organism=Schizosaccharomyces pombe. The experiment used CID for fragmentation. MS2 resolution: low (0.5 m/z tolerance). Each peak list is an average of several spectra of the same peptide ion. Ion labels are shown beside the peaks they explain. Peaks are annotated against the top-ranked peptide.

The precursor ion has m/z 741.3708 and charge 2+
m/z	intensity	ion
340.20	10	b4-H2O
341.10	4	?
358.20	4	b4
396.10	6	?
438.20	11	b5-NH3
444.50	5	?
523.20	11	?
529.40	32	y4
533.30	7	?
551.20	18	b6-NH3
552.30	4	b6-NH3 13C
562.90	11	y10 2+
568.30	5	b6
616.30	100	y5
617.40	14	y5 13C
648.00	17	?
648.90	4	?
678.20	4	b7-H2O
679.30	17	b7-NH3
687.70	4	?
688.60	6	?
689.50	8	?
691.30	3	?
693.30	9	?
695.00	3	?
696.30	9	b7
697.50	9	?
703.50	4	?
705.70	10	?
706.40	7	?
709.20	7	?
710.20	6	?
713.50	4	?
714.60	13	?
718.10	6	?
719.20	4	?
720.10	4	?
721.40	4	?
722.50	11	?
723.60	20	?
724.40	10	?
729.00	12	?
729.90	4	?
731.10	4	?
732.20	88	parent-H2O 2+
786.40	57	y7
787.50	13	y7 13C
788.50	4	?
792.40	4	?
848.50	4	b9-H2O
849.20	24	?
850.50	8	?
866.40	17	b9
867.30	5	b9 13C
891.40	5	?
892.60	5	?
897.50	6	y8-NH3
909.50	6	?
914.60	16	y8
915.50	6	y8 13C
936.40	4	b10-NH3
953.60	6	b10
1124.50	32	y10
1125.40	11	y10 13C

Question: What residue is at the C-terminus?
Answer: Arginine, R.

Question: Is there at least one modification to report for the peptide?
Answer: No, none.

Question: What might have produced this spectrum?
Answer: QGGDPLQGISPQER [confident, 99%]

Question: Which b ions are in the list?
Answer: b4, b6, b7, b9 and b10.